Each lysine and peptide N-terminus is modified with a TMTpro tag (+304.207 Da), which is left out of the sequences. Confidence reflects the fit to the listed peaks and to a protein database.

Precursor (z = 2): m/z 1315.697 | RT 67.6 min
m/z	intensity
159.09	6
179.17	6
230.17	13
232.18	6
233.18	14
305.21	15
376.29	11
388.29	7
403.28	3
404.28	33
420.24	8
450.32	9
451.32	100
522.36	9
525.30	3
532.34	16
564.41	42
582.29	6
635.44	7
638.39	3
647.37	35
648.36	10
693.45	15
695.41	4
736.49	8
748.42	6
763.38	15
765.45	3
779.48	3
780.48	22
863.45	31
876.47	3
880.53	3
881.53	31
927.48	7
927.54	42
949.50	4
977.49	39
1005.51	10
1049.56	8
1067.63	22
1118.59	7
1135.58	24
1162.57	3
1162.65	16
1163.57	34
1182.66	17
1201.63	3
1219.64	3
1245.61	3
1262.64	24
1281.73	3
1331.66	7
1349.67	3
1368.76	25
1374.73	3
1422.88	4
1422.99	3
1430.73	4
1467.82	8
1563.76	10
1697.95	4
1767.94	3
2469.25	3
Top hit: VQDTDNWVSVDSVTSEIK
Confidence: 99%
Theoretical neutral mass: 2629.3732 Da | Matched intensity: 70% | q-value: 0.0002 | Source protein: Desmoglein-2 (Dsg2, O55111) | Position in protein: 436-453
Fragment matches: imm. W 159.09; cleaved tag 305.21; a1 376.29; b1 404.28; y1 451.32; b2 532.34; y2 564.41; b3 647.37; y3 693.45; b4 748.42; y4 780.48; b5 863.45; y5 881.53; a6 949.50; b6 977.49; y7 1067.63; a7 1135.58; b7 1163.57; y8 1182.66; b8-NH3 1245.61; b8 1262.64; y9 1281.73; b9-H2O 1331.66; b9 1349.67; y10 1368.76; b10-H2O 1430.73; y11 1467.82; b11 1563.76; y13 1767.94

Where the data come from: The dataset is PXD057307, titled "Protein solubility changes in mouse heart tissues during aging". Sample from Mus musculus. Experimental condition: material: heart tissue; fraction: 31. The protease used was trypsin. The mass spectrometer used was Q Exactive HF, with HCD as the fragmentation method.